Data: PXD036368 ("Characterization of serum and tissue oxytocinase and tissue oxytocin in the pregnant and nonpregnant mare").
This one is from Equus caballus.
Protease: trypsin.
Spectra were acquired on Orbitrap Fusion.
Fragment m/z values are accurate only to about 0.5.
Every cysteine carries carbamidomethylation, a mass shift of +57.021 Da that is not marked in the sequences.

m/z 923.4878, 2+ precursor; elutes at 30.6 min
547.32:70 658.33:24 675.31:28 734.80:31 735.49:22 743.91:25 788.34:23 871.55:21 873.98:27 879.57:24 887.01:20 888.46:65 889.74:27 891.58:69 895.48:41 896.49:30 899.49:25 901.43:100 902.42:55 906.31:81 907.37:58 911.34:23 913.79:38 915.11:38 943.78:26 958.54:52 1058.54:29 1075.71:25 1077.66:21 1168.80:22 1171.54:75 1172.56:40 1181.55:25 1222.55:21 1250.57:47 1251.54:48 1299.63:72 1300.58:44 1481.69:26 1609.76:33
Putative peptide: VHQYFNVGLIQPGM(+15.99)VK
Estimated confidence: 0.99
PTMs: oxidation on M14
Monoisotopic mass: 1844.9607 Da
Precursor error: +0.2 ppm
Matched intensity: 49%
Bond coverage: 8 of 15
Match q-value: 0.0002
Protein match: Complement C3 (C3, A0A9L0RG95)
Residues: 1536-1551
Protein's organism: Equus caballus
Peak assignments:
547.32 70 y5
658.33 24 y6-NH3 or b5-NH3
675.31 28 b5 or y6
734.80 31 unassigned
735.49 22 unassigned
743.91 25 unassigned
788.34 23 y7
871.55 21 unassigned
873.98 27 y15 2+
879.57 24 unassigned
887.01 20 unassigned
888.46 65 b7
889.74 27 unassigned
891.58 69 unassigned
895.48 41 unassigned
896.49 30 unassigned
899.49 25 unassigned
901.43 100 y8
902.42 55 y8 iso1
906.31 81 unassigned
907.37 58 unassigned
911.34 23 unassigned
913.79 38 unassigned
915.11 38 unassigned
943.78 26 unassigned
958.54 52 y9
1058.54 29 b9
1075.71 25 unassigned
1077.66 21 unassigned
1168.80 22 unassigned
1171.54 75 y11
1172.56 40 y11 iso1
1181.55 25 unassigned
1222.55 21 unassigned
1250.57 47 unassigned
1251.54 48 unassigned
1299.63 72 b11
1300.58 44 b11 iso1
1481.69 26 y13
1609.76 33 y14